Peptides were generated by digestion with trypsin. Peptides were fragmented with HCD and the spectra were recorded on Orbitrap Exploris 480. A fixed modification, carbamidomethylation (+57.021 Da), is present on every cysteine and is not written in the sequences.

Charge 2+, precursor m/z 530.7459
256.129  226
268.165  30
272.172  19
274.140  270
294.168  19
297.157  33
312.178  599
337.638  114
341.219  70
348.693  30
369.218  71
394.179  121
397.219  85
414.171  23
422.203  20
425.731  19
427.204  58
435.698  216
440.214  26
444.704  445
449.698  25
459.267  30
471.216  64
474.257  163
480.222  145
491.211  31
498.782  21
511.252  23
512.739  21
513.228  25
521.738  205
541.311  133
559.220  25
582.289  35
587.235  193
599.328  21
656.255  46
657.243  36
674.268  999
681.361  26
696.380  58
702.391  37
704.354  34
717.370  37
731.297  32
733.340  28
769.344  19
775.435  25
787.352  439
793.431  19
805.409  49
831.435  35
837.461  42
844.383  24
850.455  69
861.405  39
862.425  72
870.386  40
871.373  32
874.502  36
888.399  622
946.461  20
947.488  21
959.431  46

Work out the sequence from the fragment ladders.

At charge 2+, a precursor m/z of 530.7459 gives a neutral mass of 1059.477 Da.

y ions in order from the C-terminus, measured from water plus a proton (19.018):
y2 312.178: +293.160 = a gap (could be H + R, in either order)
y3 427.204: +115.026 = D
y4 587.235: +160.031 = C(+57.02)
y5 674.268: +87.033 = S
y6 787.352: +113.084 = L/I
y7 888.399: +101.047 = T
y8 959.431: +71.032 = A
From the end of the y ladder to the whole peptide (MH+): 101.05 = T

b series read N-terminus first; origin at a proton (1.007):
b 274.140: +273.133 = a gap (could be C(+57.02) + L/I, in either order)
b 474.257: +200.117 = a gap (could be L/I + S, or T + V, in either order)

These singly charged ions give only part of the sequence: TATLSCD<293.160>. L = Leu or Ile.

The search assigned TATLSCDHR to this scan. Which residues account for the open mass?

Gap 293.160 -> HR (293.160)
Peptide mass: 1059.477 Da (calculated).

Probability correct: 99%
Interpreted peaks: y2 +HR at 312.178; y3 +D at 427.204; y4 +C at 587.235; y5 +S at 674.268; y5++ at 337.638; y6 +L at 787.352; y6++ at 394.179; y7 +T at 888.399; y7++ at 444.704; y8 +A at 959.431; y8++ at 480.222; b3 +TAT at 274.140; b5 +LS at 474.257; y2-H2O at 294.168; y5-H2O at 656.255; y5-NH3 at 657.243; y6-H2O at 769.344; y7-H2O at 870.386; y7-NH3 at 871.373; y7-H2O++ at 435.698; y8-H2O++ at 471.216; b3-H2O at 256.129; b7-H2O at 731.297; prec-H2O++ at 521.738